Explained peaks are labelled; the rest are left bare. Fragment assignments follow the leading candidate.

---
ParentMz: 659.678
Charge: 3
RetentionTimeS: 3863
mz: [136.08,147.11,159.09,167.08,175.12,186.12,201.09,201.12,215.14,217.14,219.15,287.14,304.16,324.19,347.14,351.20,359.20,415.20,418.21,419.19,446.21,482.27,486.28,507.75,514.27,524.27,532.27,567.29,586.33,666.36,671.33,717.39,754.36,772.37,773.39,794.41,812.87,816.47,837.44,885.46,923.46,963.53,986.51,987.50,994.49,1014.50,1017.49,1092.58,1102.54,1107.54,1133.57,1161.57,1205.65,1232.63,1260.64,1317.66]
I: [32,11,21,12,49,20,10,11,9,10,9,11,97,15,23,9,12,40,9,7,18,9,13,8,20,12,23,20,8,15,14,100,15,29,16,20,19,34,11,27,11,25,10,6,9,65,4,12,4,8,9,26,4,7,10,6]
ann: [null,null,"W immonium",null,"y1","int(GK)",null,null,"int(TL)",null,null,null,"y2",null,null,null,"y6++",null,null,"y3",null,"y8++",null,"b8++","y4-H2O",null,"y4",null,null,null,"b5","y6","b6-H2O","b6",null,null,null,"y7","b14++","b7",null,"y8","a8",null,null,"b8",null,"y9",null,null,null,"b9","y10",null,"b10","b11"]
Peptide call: NDRVWTLEFVGKLDER
Assignment confidence: 0.99
Chemical formula: C88H137N25O27; Calculated monoisotopic mass: 1976.0116 Da; From protein: BEN domain-containing protein 3 (Bend3, Q6PAL0); Residues: 624-639; Taxon: Mus musculus; Neutral mass: 1976.012 Da; Order not shown by the fragments: N1-W5

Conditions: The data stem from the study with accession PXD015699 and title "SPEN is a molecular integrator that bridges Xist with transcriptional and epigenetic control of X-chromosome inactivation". Sample origin: Mus musculus. Sample conditions: material: nuclear extract; extract: GFP-trap immunoprecipitate. Protease: trypsin. Which instrument and fragmentation? Q Exactive HF-X and HCD.